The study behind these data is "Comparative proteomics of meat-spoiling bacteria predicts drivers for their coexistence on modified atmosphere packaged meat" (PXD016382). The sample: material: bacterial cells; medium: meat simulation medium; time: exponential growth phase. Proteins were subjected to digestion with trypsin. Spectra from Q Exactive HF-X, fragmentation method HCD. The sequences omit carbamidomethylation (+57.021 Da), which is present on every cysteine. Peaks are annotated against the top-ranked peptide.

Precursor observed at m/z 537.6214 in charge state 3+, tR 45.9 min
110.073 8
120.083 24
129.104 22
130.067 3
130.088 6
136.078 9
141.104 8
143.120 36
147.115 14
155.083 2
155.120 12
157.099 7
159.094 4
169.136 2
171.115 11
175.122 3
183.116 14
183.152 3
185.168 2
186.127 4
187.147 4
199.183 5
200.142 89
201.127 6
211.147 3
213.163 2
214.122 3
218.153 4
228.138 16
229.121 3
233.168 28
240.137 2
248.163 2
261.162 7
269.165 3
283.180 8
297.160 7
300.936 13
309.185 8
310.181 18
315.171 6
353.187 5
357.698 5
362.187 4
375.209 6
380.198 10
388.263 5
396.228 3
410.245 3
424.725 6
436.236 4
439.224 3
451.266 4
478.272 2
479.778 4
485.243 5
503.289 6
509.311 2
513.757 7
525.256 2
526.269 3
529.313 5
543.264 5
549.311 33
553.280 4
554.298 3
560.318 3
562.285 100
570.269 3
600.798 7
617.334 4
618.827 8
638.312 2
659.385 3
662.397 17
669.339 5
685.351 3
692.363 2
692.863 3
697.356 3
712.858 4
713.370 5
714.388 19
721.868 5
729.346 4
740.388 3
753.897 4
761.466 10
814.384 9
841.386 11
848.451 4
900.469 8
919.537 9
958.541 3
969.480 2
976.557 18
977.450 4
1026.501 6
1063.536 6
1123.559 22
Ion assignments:
- 120.083: imm F
- 129.104: y1-H2O+
- 130.088: y1-NH3+
- 136.078: imm Y
- 147.115: y1+
- 155.083: internal PG
- 183.152: internal IP-CO
- 186.127: internal GK
- 200.142: a2+
- 211.147: internal IP
- 228.138: b2+
- 233.168: internal IF-CO
- 261.162: internal IF
- 283.180: internal PGK
- 310.181: y2+
- 375.209: b3+
- 439.224: y3+
- 485.243: y8++
- 513.757: y9++
- 553.280: y10-H2O++
- 554.298: internal PGKGDV
- 562.285: y10++
- 570.269: y4+
- 618.827: y11++
- 669.339: y5+
- 692.363: y12++
- 692.863: y12++ 13C
- 740.388: y13-NH3++
- 841.386: y7+
- 969.480: y8+
- 1026.501: y9+
- 1123.559: y10+
Ranked matches:
1. NIFIPGKGDVMEYK [firm, 99%]
Modifications: none
Theoretical neutral mass: 1609.8174 Da
Mass error: +15.5 ppm
Matched intensity: 50%
Bond coverage: 11 of 13
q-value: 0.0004
Precursor neutral mass: 1609.842 Da
Order not fixed by the main ion series: N1-I2, G8-D9
Probably mixed in: VGGTVLPGFTK, 2+, precursor 538.32. Ions: b2+ 157.099, b3+ 214.122, y2+ 248.163, b4+ 315.171, y5+ 549.311, y6+ 662.397, y7+ 761.466, y9+ 919.537, y10+ 976.557